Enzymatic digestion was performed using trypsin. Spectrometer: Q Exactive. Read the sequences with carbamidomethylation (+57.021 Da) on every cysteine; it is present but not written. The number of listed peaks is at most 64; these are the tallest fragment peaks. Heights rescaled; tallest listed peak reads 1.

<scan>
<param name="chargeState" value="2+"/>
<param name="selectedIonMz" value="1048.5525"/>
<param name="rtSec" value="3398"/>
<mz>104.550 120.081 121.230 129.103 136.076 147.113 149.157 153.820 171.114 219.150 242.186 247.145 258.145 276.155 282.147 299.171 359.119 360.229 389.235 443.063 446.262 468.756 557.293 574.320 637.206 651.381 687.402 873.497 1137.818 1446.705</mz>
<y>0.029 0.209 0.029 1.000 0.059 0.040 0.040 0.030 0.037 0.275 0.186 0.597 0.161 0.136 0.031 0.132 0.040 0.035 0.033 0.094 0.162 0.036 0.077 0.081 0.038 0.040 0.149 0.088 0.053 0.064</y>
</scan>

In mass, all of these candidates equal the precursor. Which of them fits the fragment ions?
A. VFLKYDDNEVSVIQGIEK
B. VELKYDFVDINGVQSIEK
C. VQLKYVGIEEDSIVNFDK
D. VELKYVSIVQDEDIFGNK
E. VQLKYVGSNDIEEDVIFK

Selected: A, VFLKYDDNEVSVIQGIEK.

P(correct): 99%
Marked peaks:
immonium F	120.081
y1-H2O	129.103
immonium Y	136.076
y1	147.113
int GI	171.114
a2	219.150
int LK	242.186
b2	247.145
y2-H2O	258.145
y2	276.155
int IQG	299.171
int DNE	359.119
b3	360.229
y3	389.235
y4	446.262
y5-NH3	557.293
y5	574.320
b5	651.381
y6	687.402
y8	873.497